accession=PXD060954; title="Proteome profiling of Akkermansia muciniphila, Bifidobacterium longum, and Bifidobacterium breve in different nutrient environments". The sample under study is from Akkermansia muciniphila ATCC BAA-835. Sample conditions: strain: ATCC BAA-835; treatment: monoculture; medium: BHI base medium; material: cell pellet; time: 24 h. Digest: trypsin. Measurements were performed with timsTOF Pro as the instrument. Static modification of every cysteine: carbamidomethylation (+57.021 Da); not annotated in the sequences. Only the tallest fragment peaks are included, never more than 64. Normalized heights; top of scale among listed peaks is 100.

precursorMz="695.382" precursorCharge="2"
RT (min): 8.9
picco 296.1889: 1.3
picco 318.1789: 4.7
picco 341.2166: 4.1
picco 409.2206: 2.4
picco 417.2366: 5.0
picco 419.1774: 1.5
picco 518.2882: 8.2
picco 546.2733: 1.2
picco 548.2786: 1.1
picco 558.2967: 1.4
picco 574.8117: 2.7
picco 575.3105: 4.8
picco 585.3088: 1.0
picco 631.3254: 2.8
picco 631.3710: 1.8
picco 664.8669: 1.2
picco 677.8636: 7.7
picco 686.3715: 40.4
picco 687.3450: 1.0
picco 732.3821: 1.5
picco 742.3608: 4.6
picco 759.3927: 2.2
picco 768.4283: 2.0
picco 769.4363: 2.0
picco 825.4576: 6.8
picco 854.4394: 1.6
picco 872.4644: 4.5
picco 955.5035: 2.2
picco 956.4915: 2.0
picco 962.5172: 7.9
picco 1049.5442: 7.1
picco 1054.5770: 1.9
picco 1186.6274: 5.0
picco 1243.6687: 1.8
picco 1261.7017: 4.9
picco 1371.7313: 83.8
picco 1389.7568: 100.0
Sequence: QLVSHGHITVNGK
Certainty: 99%
Alternatives: none in contention
PTMs: none | Molecular formula: C60H100N20O18 | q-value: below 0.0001 | Neutral mass: 1388.749 Da
Peak assignments: 318.1789 is y3, 341.2166 is b3, 409.2206 is int. GHIT, 419.1774 is int. SHGH, 518.2882 is y5, 548.2786 is b5-NH3, 574.8117 is y11(2+), 585.3088 is b11-NH3(2+), 631.3710 is y6, 686.3715 is precursor-H2O(2+), 742.3608 is b7-NH3, 759.3927 is b7, 768.4283 is y7, 769.4363 is y7 13C, 825.4576 is y8, 872.4644 is b8, 955.5035 is b9-H2O, 956.4915 is b9-NH3, 962.5172 is y9, 1049.5442 is y10, 1054.5770 is b10-H2O, 1186.6274 is b11, 1243.6687 is b12, 1261.7017 is y12, 1389.7568 is precursor